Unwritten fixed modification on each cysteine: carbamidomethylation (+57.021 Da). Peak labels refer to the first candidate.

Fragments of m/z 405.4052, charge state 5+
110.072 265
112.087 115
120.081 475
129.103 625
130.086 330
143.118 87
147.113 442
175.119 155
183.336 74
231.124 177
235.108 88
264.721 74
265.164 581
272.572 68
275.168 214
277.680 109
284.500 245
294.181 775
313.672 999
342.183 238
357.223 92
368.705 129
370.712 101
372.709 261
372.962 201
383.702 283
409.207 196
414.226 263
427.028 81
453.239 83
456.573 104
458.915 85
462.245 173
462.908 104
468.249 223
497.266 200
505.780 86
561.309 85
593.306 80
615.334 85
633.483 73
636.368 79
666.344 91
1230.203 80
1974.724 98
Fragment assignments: none made
Sequence: no peptide assigned
Measured neutral mass: 2021.990 Da

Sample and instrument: The biological material was derived from Homo sapiens. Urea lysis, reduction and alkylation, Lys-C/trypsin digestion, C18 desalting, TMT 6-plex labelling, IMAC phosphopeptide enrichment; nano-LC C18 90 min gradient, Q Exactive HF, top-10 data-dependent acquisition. Sample details: material: cultured cells (cell line). Measurements were performed with Q Exactive HF as the instrument.